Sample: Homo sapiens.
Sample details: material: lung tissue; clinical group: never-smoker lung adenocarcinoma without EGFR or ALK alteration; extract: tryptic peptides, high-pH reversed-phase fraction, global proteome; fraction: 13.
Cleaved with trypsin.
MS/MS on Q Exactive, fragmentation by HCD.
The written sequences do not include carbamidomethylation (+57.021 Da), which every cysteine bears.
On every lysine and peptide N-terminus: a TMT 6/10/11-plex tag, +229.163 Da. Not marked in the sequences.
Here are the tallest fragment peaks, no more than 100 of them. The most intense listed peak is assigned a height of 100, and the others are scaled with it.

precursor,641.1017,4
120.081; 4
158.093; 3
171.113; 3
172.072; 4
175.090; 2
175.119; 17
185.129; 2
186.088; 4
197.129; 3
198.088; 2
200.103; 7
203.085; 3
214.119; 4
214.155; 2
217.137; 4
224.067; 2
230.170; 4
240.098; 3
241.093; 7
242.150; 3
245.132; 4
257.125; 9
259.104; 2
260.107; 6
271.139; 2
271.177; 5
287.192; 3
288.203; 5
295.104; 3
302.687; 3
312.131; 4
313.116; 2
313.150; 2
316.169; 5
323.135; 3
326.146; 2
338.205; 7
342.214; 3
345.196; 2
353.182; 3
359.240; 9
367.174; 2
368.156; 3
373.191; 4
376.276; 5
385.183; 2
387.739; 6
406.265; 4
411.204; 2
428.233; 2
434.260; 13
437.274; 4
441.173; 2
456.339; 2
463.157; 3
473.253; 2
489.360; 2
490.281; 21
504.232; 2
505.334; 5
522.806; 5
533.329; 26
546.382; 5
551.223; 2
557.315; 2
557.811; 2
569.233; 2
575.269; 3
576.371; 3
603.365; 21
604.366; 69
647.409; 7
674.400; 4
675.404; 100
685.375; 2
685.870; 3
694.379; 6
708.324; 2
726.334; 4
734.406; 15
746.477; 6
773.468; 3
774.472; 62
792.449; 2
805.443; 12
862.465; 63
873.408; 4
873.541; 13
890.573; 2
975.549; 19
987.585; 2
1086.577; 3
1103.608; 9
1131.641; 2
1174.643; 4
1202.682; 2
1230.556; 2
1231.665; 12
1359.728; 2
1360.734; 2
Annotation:
- y_1 +R, 175.119
- y_2 +I, 288.203
- y_3 +A, 359.240
- y_4 +M, 490.281
- y_5 +L, 603.365
- y_6 +M, 734.406
- y_7 +A, 805.443
- y_8 +G, 862.465
- y_9 +I, 975.549
- y_10 +Q, 1103.608
- y_11 +A, 1174.643
- y_12 +G, 1231.665
- y_13 +Q, 1359.728
- b_1 +G, 287.192
- b_2 +F, 434.260
- b_3 +V, 533.329
- b_4 +A, 604.366
- b_5 +A, 675.404
- b_6 +V, 774.472
- b_7 +V, 873.541
- b_8 +N, 987.585
- b_10 +GS, 1131.641
- b_11 +A, 1202.682
- y_1-NH3, 158.093
- y_2-NH3, 271.177
- y_3-NH3, 342.214
- y_4-NH3, 473.253
- y_10-NH3, 1086.577
- a_2, 406.265
- a_3, 505.334
- a_4, 576.371
- a_5, 647.409
- a_6, 746.477
- int(VA), 171.113
- int(NG), 172.072
- int(AM-CO), 175.090
- int(AI), 185.129
- int(QG), 186.088
- int(AQ), 200.103
- int(AM), 203.085
- int(VN), 214.119
- int(QI-CO), 214.155
- int(ML-CO), 217.137
- int(NGS-H2O), 241.093
- int(QI), 242.150
- int(ML), 245.132
- int(AQG), 257.125
- int(NGS), 259.104
- int(GAM), 260.107
- int(VNG), 271.139
- int(AML), 316.169
- int(IGAM), 373.191
- int(QGAQ), 385.183
- Imm-F, 120.081
- intact tag, 230.170
- y_13 13C, 1360.734
Top hit: GFVAAVVNGSAQGAQIGAMLMAIR
Estimated probability: 0.99
Chemical formula: C109[13C]4H190N31[15N]O31S2
Explained intensity: 83%
Bond coverage: 22 of 23
Source protein: Thymidine phosphorylase (TYMP, P19971)
Residues: 56-79
Protein's organism: Homo sapiens
Observed mass: 2560.378 Da
Stretches of unproven order: G9-S10